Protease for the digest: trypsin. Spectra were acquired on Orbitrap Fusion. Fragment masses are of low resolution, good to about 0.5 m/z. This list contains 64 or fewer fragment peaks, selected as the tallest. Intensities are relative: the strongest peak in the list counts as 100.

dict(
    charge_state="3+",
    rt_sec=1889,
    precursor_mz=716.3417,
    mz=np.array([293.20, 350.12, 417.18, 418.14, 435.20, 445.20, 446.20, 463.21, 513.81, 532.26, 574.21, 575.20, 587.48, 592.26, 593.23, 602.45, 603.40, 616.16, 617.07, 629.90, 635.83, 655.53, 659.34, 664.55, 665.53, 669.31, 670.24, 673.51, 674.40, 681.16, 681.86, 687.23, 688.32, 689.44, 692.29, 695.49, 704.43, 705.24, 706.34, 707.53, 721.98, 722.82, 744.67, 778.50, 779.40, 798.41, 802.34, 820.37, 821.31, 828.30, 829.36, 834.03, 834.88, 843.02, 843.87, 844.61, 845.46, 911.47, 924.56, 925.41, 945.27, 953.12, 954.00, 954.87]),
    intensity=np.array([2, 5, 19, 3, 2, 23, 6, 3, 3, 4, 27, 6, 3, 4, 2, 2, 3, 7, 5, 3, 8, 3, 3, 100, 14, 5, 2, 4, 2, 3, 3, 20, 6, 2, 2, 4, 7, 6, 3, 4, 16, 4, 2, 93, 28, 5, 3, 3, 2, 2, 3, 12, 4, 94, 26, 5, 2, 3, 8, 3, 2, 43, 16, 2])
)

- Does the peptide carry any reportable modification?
  No.

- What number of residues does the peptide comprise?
  The peptide has 19 residues.

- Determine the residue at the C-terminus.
  Arginine, written R.

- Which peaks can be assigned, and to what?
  {"y4": 445.20, "y5": 532.26, "y6": 669.31, "y7": 798.41, "y8": 911.47, "y12(2+)": 664.55, "y13(2+)": 721.98, "y14(2+)": 778.50, "y15(2+)": 843.02, "y16(2+)": 924.56, "y17(2+)": 953.12, "b4": 463.21, "b5": 592.26, "b7": 820.37, "y15-H2O(2+)": 834.03, "b5-H2O": 574.21, "b6-H2O": 687.23, "b7-H2O": 802.34, "y4 M+1": 446.20, "b5-H2O M+1": 575.20, "b5 M+1": 593.23, "y6 M+1": 670.24, "b6-H2O M+1": 688.32, "b7 M+1": 821.31}

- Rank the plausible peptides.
  ELGYEIDPGFDIEHSGVNR
Conf.: 0.99

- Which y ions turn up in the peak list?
  y4, y5, y6, y7, y8, y12, y13, y14, y15, y16 and y17.